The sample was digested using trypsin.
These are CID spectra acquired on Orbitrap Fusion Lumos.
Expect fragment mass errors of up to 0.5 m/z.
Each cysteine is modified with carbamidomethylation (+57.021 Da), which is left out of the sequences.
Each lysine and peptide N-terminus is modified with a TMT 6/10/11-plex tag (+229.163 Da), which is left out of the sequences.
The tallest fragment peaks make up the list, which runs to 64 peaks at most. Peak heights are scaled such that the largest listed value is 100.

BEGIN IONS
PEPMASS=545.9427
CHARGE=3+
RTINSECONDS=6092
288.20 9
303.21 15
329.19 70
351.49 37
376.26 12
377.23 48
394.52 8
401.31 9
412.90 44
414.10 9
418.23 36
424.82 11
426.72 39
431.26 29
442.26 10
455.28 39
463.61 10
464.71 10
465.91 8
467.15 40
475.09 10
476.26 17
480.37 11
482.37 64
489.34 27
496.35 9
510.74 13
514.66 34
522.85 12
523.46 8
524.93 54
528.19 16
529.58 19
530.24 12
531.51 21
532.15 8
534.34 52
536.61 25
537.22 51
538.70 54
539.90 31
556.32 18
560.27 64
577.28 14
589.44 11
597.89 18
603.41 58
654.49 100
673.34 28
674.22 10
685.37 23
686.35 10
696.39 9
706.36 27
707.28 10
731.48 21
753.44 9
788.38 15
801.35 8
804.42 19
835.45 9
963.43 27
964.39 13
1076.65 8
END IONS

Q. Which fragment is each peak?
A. 303.21 -> y2 | 401.31 -> y6^2+ | 418.23 -> b5^2+ | 431.26 -> y3 | 482.37 -> b6^2+ | 538.70 -> b7^2+ | 560.27 -> y4 | 577.28 -> b3 | 603.41 -> b8^2+ | 673.34 -> y5 | 674.22 -> y5 isotope | 706.36 -> b4 | 707.28 -> b4 isotope | 731.48 -> b10^2+ | 801.35 -> y6 | 835.45 -> b5 | 963.43 -> b6 | 964.39 -> b6 isotope | 1076.65 -> b7

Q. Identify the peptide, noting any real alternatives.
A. SPYEEQLEQQR
Conf.: high, 99%
Close rivals: none close

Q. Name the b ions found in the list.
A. b3, b4, b5, b6, b7, b8 and b10.

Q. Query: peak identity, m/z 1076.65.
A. For m/z 1076.65, the assignment is b7: the first 7 residues (SPYEEQL), charge 1+.

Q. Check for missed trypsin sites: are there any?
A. None.